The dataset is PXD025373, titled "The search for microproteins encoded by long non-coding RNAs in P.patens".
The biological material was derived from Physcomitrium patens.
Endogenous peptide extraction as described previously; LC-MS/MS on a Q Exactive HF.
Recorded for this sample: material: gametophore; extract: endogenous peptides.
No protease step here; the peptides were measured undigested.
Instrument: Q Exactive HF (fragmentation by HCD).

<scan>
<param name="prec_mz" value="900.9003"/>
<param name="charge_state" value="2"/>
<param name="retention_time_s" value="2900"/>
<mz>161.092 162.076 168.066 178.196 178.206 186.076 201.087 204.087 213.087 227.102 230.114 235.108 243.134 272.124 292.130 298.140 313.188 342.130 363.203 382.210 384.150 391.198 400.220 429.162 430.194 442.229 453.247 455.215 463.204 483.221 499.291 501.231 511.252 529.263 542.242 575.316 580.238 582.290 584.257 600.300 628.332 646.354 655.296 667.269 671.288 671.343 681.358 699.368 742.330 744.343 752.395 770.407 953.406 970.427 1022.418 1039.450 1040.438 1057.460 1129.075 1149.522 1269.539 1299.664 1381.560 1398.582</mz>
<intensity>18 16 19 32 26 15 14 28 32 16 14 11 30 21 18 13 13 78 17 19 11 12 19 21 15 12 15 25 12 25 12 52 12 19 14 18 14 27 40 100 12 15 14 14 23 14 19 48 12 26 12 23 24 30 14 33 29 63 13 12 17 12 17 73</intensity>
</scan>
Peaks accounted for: y2 (161.092), b2 (235.108), y3-18 (272.124), b3 (292.130), int. PDE (342.130), a4 (363.203), b4 (391.198), int. SPDE (429.162), int. PDEL (455.215), int. PDELE (584.257), int. PDELEA (655.296), y7 (744.343), b9-17 (953.406), b9 (970.427), b10-18 (1039.450), b10-17 (1040.438), b10 (1057.460), b12 (1269.539), b13-17 (1381.560), b13 (1398.582)
Plausible peptides:
* YAGVSTNNYSPDELEAA	near certain, 99%
PTMs: none
Calculated mass: 1799.7850 Da
Precursor mass error: +0.6 ppm
Intensity explained: 39%
Cleavages seen: 8 of 16
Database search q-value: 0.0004